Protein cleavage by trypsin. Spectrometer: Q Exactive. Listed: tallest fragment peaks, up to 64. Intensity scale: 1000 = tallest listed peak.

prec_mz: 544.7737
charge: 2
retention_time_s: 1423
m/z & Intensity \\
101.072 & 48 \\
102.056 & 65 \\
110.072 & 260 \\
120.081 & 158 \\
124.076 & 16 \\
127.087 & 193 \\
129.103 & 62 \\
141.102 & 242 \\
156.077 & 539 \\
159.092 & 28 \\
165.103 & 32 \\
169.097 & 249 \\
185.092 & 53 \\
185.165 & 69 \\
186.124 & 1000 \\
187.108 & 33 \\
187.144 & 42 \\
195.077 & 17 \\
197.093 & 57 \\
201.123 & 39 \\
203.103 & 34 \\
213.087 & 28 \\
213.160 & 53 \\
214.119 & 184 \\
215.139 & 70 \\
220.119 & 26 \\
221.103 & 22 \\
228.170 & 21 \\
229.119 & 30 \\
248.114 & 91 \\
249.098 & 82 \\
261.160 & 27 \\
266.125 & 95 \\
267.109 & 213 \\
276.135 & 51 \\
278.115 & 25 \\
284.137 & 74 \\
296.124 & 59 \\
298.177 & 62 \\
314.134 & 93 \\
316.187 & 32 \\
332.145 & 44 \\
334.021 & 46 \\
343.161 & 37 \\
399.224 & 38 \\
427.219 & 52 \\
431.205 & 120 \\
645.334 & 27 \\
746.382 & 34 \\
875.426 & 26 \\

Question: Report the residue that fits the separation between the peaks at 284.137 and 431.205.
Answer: The peaks are 147.068 apart, matching phenylalanine (F) with residue mass 147.068.

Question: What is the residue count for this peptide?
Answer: Residue count: 9.

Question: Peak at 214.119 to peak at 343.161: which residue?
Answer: For a gap of 129.042, the match is glutamate (E), with residue mass 129.043.

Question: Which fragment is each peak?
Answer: 156.077 is y1 +H; 284.137 is y2 +Q; 431.205 is y3 +F; 645.334 is y5 +TL; 746.382 is y6 +T; 875.426 is y7 +E; 214.119 is b2 +NV; 343.161 is b3 +E; 266.125 is y2-H2O; 267.109 is y2-NH3; 197.093 is b2-NH3; 186.124 is a2; 185.092 is TT-H2O internal; 187.144 is TL-CO internal; 201.123 is VE-CO internal; 203.103 is TT internal; 215.139 is TL internal; 229.119 is VE internal; 261.160 is LF internal; 276.135 is FQ internal; 298.177 is TTL-H2O internal; 314.134 is ETT-H2O internal; 316.187 is TTL internal; 332.145 is ETT internal; 101.072 is imm(Q); 102.056 is imm(E); 110.072 is imm(H); 120.081 is imm(F)

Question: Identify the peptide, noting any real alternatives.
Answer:
1) NVETTLFQH	99%

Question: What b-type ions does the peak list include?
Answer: b2 and b3.

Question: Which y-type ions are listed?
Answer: y1, y2, y3, y5, y6 and y7.

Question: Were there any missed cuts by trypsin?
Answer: Zero missed sites.